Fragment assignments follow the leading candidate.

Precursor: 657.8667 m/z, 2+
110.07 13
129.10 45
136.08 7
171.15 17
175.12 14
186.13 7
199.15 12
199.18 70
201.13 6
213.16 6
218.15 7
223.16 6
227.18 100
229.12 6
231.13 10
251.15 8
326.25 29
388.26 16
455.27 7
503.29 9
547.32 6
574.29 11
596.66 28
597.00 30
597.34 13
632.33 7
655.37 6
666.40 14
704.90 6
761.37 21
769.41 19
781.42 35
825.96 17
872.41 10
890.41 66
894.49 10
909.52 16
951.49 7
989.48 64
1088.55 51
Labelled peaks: 129.10 [y1-H2O], 171.15 [int(VV-CO)], 199.15 [int(VV)], 199.18 [a2], 201.13 [y2-NH3], 213.16 [int(LV)], 218.15 [y2], 227.18 [b2], 229.12 [int(VE)], 326.25 [b3], 388.26 [y4], 503.29 [y5], 632.33 [y6], 761.37 [y7], 890.41 [y8], 989.48 [y9], 1088.55 [y10]
What it could be:
#1 LLVVEEEDGLAK, probability 0.99
Molecular formula: C58H99N13O21; Monoisotopic mass: 1313.7078 Da; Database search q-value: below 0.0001; Protein: Nitroreductase TM1586 (DEACI_2483, A0A8S0W8W6); Position in protein: 47-58; Protein's organism: Acididesulfobacillus acetoxydans; Neutral mass: 1313.719 Da

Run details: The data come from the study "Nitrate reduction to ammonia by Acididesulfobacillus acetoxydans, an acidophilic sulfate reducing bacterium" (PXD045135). Source species: Acididesulfobacillus acetoxydans. Protein digestion was performed with trypsin. Setup: Orbitrap Exploris 480, HCD.